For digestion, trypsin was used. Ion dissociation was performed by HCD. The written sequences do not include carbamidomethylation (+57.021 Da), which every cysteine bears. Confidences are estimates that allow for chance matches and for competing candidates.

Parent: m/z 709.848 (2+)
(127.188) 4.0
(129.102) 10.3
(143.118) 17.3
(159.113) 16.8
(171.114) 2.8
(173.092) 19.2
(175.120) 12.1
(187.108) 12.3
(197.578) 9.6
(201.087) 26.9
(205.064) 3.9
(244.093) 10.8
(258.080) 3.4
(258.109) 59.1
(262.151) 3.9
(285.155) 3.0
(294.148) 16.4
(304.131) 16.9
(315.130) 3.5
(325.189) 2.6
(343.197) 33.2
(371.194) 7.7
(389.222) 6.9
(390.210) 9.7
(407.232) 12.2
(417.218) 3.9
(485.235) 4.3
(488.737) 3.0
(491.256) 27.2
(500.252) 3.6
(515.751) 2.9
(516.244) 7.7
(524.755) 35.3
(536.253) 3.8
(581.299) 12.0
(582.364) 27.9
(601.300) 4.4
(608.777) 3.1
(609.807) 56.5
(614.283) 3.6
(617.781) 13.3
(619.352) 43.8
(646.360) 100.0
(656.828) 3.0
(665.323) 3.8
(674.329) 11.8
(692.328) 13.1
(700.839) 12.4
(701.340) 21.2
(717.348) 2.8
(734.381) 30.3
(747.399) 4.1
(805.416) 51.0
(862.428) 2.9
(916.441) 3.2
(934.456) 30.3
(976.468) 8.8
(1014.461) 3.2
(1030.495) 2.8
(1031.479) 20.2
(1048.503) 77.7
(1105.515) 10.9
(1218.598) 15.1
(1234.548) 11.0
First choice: AEGINEADKTQSR
Probability: 99%
Runners-up: n/a
Modifications: none | Molecular formula: C56H95N19O24 | Theoretical neutral mass: 1417.6797 Da | Share of listed intensity explained: 68% | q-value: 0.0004 | Neutral mass: 1417.681 Da
Interpreted peaks:
1048.503 y(9)
258.109 b(3)
609.807 y(11)^2
805.416 y(7)
619.352 y(5)
524.755 y(9)^2
343.197 a(4)
734.381 y(6)
934.456 y(8)
491.256 y(4)
201.087 b(2)
701.340 prec-17^2
1031.479 y(9)-17
173.092 a(2)
143.118 int. GI-28
1218.598 y(11)
700.839 prec-18^2
175.120 y(1)
581.299 y(10)^2
674.329 y(12)^2
244.093 int. NE
390.210 y(3)
371.194 b(4)
516.244 y(9)-17^2
601.300 y(11)-17^2
485.235 b(5)
262.151 y(2)
665.323 y(12)-18^2
614.283 b(6)
315.130 int. NEA
916.441 y(8)-18
285.155 int. GIN
515.751 y(9)-18^2
1030.495 y(9)-18
717.348 y(6)-17
171.114 int. GI